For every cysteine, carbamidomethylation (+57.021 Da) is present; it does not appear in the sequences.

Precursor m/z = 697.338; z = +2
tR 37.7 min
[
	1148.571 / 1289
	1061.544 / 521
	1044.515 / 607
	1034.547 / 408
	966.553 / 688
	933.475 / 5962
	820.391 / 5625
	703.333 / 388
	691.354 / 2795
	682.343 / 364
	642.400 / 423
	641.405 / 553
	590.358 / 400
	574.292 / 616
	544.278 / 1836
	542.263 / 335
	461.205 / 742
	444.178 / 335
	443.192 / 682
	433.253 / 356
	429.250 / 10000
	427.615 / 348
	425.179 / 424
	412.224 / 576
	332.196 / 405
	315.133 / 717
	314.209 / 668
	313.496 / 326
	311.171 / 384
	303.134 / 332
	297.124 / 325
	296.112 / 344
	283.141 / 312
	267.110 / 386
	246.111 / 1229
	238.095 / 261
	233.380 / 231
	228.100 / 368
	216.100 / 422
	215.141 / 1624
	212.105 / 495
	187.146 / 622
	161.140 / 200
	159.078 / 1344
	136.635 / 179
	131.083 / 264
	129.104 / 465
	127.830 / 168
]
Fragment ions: 129.104: y1-H2O | 131.083: a2 | 159.078: b2 | 212.105: int PN | 216.100: int SQ | 228.100: b3-H2O | 246.111: b3 | 283.141: int PNA | 303.134: int SSQ | 315.133: b4-H2O | 332.196: y3 | 412.224: y4-NH3 | 429.250: y4 | 443.192: b5-H2O | 444.178: b5-NH3 | 461.205: b5 | 544.278: y5 | 574.292: b6 | 691.354: y6 | 703.333: b7 | 820.391: y7 | 933.475: y8 | 1044.515: y9-NH3 | 1061.544: y9 | 1148.571: y10
Call: TGSSQLEFDPNAK (confident)
PTMs: none
Calculated monoisotopic mass: 1392.6521 Da
Matched intensity: 79%
Cleavages seen: 9 of 12
Source protein: Stromelysin-1 (MMP3, P08254)
Protein positions: 451-463
Species: Homo sapiens

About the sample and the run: The sample originates from Homo sapiens. MS2 fragmentation method: HCD.